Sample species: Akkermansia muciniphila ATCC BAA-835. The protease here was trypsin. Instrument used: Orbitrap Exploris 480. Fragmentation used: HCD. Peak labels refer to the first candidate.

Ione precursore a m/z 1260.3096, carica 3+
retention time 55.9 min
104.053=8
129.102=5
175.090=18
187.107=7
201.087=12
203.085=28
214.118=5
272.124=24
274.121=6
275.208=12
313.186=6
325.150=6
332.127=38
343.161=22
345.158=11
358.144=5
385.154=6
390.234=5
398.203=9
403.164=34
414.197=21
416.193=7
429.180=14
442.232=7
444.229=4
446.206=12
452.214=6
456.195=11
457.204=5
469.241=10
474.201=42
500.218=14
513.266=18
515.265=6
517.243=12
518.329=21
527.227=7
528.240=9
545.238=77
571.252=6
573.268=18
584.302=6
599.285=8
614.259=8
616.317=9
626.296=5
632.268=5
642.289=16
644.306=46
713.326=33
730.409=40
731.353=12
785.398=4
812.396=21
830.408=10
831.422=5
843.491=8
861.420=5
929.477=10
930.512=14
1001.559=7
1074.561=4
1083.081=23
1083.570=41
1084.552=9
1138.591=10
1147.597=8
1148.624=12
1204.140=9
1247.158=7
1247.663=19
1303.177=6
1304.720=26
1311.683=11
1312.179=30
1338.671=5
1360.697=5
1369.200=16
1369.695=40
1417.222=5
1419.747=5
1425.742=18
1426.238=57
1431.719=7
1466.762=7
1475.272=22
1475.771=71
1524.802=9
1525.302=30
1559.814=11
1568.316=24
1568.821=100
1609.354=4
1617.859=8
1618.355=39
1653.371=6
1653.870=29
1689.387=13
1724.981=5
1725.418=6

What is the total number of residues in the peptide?
35 residues in total.

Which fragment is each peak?
| m/z | ion |
|---|---|
| 275.208 | y(2) |
| 390.234 | y(3) |
| 518.329 | y(4) |
| 730.409 | y(6) |
| 843.491 | y(7) |
| 1001.559 | y(9) |
| 1148.624 | y(10) |
| 1304.720 | y(12) |
| 1419.747 | y(13) |
| 1247.158 | y(22)++ |
| 1311.683 | y(23)++ |
| 1369.200 | y(24)++ |
| 1425.742 | y(25)++ |
| 1475.272 | y(26)++ |
| 1524.802 | y(27)++ |
| 1568.316 | y(28)++ |
| 1617.859 | y(29)++ |
| 1653.371 | y(30)++ |
| 203.085 | b(2) |
| 332.127 | b(3) |
| 403.164 | b(4) |
| 474.201 | b(5) |
| 545.238 | b(6) |
| 644.306 | b(7) |
| 830.408 | b(9) |
| 929.477 | b(10) |
| 129.102 | y(1)-H2O |
| 187.107 | y(3)-NH3++ |
| 1074.561 | y(19)-NH3++ |
| 1138.591 | y(20)-NH3++ |
| 1417.222 | y(25)-NH3++ |
| 1466.762 | y(26)-NH3++ |
| 1559.814 | y(28)-NH3++ |
| 385.154 | b(4)-H2O |
| 456.195 | b(5)-H2O |
| 527.227 | b(6)-H2O |
| 626.296 | b(7)-H2O |
| 713.326 | b(8)-H2O |
| 812.396 | b(9)-H2O |
| 175.090 | a(2) |
| 446.206 | a(5) |
| 517.243 | a(6) |
| 201.087 | int(AE) |
| 214.118 | int(AAA) |
| 272.124 | int(AEA) |
| 313.186 | int(AAAV) |
| 343.161 | int(AEAA) |
| 584.302 | int(PDKDK) |
| 104.053 | M immonium |
| 1247.663 | y(22)++ 13C |
| 1312.179 | y(23)++ 13C |
| 1369.695 | y(24)++ 13C |
| 1426.238 | y(25)++ 13C |
| 1475.771 | y(26)++ 13C |
| 1525.302 | y(27)++ 13C |

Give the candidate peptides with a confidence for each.
#1 MAEAAAVSVVLDESLQPFMEKIDGVFASLPDKDKK (strong)

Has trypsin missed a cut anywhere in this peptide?
Number missed: 3, directly after K21, K32 and K34.

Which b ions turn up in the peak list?
b2, b3, b4, b5, b6, b7, b9 and b10.

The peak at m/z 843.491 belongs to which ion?
Ion y(7) is the peak at m/z 843.491: the last 7 residues (LPDKDKK), charge 1+.

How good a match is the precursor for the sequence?
Calculated m/z: 1260.3142; error: -3.7 ppm.